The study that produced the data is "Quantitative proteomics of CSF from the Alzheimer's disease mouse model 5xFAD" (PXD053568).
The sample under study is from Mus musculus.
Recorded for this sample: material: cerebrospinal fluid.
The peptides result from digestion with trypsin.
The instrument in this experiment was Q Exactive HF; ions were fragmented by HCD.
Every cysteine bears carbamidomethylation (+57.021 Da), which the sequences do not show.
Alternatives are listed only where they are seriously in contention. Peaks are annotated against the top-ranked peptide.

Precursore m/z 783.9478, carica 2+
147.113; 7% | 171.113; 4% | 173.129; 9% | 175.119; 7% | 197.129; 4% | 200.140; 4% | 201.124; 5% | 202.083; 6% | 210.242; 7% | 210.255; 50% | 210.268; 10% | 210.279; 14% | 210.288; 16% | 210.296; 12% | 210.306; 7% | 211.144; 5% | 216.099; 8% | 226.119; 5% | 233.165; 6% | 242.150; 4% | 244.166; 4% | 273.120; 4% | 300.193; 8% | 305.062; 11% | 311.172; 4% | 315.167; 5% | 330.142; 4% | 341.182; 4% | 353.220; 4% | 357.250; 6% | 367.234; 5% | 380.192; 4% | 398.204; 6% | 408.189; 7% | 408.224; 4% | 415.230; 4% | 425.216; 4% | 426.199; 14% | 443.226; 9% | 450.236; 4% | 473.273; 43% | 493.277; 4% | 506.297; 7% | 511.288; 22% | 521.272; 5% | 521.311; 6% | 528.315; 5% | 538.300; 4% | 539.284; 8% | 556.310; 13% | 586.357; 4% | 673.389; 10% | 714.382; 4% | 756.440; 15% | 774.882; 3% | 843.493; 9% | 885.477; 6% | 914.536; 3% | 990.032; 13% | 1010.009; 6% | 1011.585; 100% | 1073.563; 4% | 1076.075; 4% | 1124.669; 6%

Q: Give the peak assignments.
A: 147.113: y1 +K; 473.273: y5; 586.357: y6 +L; 673.389: y7 +S; 843.493: y9 +GI; 914.536: y10 +A; 1011.585: y11 +P; 506.297: y11^2; 1124.669: y12 +L; 171.113: b2 +LG; 242.150: b3 +A; 443.226: b5 +SN; 556.310: b6 +L; 200.140: y2-18; 201.124: y2-17; 311.172: b4-18; 425.216: b5-18; 426.199: b5-17; 538.300: b6-18; 539.284: b6-17; 415.230: a5; 528.315: a6; 202.083: int SN; 211.144: int LP; 216.099: int GAS; 226.119: int PAG; 273.120: int ASN; 315.167: int SNL; 330.142: int GASN

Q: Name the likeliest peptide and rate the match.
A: LGASNLPAGISLPASAK
Confidence: almost certain, 99%

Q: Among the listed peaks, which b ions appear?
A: b2, b3, b5 and b6.

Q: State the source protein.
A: Amino acid transporter heavy chain SLC3A2 (Slc3a2, P10852), residues 471 to 487.

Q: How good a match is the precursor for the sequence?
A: By calculation the m/z is 783.9461, which means an error of +2.1 ppm.

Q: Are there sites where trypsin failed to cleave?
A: Count: 0.